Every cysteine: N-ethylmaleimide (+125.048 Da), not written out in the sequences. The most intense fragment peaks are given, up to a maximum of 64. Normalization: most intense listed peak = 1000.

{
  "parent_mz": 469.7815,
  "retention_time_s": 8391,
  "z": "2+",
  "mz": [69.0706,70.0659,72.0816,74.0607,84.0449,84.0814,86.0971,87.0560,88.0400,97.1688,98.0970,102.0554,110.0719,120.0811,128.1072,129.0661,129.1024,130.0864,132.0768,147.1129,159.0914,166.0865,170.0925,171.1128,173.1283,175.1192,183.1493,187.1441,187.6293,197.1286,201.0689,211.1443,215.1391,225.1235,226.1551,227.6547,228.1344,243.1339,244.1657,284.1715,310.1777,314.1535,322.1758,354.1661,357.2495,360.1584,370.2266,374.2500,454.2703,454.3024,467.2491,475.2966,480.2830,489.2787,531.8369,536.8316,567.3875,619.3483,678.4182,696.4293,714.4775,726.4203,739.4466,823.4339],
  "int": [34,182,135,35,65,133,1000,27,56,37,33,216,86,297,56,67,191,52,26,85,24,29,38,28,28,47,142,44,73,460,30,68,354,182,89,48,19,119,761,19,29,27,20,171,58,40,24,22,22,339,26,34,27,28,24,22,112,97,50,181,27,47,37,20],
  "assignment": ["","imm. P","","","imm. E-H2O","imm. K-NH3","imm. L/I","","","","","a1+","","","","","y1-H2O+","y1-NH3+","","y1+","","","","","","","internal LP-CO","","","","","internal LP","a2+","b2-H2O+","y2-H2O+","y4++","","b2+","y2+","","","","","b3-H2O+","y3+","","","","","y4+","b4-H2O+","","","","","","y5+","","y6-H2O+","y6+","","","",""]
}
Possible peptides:
- EIELPIPK, 99%
Formula: C44H75N9O13 | Precursor error: +0.0 ppm | Share of listed intensity explained: 67% | Backbone bonds with an ion: 6 of 7 | Protein match: Titin (clone 1.14, B7Z0I8) | Location: 2174-2181 | Taxon: Drosophila melanogaster | Observed mass: 937.548 Da | Order not shown by the fragments: E1-I2

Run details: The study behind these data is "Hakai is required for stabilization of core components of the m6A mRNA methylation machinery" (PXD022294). This one is from Drosophila melanogaster. Experimental condition: strain: S2R+; material: cells; genotype: control knockdown (lacZ dsRNA). Digestion enzyme: trypsin. Spectra were acquired by HCD fragmentation; the instrument was Q Exactive Plus.